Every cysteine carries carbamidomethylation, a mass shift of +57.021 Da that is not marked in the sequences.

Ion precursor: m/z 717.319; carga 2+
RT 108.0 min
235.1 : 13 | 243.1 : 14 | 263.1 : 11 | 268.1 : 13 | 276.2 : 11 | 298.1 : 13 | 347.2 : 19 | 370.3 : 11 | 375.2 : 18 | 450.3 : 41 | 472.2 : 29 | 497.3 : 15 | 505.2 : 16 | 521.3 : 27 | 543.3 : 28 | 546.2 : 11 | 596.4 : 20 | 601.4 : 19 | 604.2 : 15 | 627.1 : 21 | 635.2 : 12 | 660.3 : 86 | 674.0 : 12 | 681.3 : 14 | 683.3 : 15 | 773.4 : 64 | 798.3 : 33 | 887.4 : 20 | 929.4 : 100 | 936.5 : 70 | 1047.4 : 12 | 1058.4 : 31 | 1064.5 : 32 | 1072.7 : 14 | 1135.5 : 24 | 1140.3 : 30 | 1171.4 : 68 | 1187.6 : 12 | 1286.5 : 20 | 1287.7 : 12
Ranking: {"VYLEMDSYEER": 0.99}
Modified residues: none; Chemical formula: C62H92N14O23S; Explained intensity: 29%; Neutral mass: 1432.623 Da
What each peak is:
235.1 : 13 [a2] | 243.1 : 14 [n/a] | 263.1 : 11 [b2] | 268.1 : 13 [n/a] | 276.2 : 11 [n/a] | 298.1 : 13 [n/a] | 347.2 : 19 [n/a] | 370.3 : 11 [n/a] | 375.2 : 18 [n/a] | 450.3 : 41 [n/a] | 472.2 : 29 [n/a] | 497.3 : 15 [n/a] | 505.2 : 16 [b4] | 521.3 : 27 [n/a] | 543.3 : 28 [n/a] | 546.2 : 11 [n/a] | 596.4 : 20 [y4] | 601.4 : 19 [n/a] | 604.2 : 15 [n/a] | 627.1 : 21 [n/a] | 635.2 : 12 [n/a] | 660.3 : 86 [n/a] | 674.0 : 12 [n/a] | 681.3 : 14 [n/a] | 683.3 : 15 [y5] | 773.4 : 64 [n/a] | 798.3 : 33 [y6] | 887.4 : 20 [n/a] | 929.4 : 100 [y7] | 936.5 : 70 [n/a] | 1047.4 : 12 [n/a] | 1058.4 : 31 [y8] | 1064.5 : 32 [n/a] | 1072.7 : 14 [n/a] | 1135.5 : 24 [n/a] | 1140.3 : 30 [n/a] | 1171.4 : 68 [y9] | 1187.6 : 12 [n/a] | 1286.5 : 20 [n/a] | 1287.7 : 12 [n/a]

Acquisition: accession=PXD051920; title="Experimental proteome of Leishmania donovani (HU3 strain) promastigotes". Sample species: Leishmania donovani. Experimental condition: strain: HU3; material: promastigote cells; time: mid-logarithmic growth phase; medium: RPMI with 10% fetal bovine serum and hemin. The digesting enzyme was trypsin. Acquisition instrument: LTQ Orbitrap Velos. The fragment scans are low resolution (about ±0.5 m/z).